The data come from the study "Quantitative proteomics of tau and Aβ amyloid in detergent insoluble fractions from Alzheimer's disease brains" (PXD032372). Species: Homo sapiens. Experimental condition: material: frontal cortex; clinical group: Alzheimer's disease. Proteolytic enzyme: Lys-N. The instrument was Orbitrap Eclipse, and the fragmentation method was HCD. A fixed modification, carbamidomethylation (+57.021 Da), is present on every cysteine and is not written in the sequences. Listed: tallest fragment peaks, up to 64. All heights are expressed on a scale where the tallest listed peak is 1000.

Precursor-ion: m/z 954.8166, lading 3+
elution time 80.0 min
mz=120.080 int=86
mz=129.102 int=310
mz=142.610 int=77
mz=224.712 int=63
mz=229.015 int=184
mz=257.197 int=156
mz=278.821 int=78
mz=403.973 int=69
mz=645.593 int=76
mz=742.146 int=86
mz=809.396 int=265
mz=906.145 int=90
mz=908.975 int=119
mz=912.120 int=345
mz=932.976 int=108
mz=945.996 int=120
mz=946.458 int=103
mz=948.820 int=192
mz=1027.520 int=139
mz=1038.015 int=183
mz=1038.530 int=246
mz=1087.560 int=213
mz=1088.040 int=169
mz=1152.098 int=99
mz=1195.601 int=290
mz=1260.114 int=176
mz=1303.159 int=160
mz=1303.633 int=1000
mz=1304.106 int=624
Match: KKSESEVEEAAAIIAQ(deam)RPDNPREFF
Probability: 0.75
Next best: something else (0.25)
Explained peaks:
ion	m/z
imm F	120.080
b(2)^2	129.102
b(2)	257.197
y(6)	809.396
y(16)^2	908.975
y(24)^3	912.120
precursor-18^3	948.820
b(19)^2	1027.520
y(18)^2	1038.015
y(19)^2	1087.560
y(21)^2	1195.601
y(22)^2	1260.114
y(23)^2	1303.633